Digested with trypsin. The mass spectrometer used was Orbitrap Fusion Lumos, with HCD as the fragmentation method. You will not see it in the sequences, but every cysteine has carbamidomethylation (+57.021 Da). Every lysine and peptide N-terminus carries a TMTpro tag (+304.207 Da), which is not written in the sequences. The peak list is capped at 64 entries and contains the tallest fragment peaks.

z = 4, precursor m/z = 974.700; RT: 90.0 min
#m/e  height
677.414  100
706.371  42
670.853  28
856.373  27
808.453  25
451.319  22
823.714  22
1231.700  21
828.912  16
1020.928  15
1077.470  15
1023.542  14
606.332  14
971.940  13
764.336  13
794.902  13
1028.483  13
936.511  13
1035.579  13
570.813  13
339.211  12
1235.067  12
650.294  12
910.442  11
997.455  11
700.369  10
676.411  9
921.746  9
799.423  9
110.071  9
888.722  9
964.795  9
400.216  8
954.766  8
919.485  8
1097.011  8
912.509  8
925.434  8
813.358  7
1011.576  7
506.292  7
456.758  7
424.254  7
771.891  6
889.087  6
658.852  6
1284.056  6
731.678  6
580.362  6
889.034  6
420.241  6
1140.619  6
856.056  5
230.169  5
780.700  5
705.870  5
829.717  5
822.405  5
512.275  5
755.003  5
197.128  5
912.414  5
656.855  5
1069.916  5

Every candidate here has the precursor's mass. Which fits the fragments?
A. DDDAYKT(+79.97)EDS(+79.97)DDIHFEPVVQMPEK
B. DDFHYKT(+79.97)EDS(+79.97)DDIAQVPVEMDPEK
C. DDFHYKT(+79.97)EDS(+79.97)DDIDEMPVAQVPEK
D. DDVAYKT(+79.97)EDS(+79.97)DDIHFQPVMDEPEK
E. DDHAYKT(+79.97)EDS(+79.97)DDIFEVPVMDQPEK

A; DDDAYKT(+79.97)EDS(+79.97)DDIHFEPVVQMPEK.

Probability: 98%
Explained peaks: imm(H) (110.07); int PV (197.13); y3^2+ (339.21); b1 (420.24); int PVVQ (424.25); y1 (451.32); y2 (580.36); b3 (650.29); b6^2+ (658.85); y3 (677.41); b7-98^2+ (700.37); y4 (808.45); b9-98^2+ (822.41); b16^3+ (889.03); y5-17 (919.49); y5 (936.51); b12-98^2+ (1020.93); y6 (1035.58); b12^2+ (1069.92); b13-98^2+ (1077.47); y8 (1231.70); b16-98^2+ (1284.06)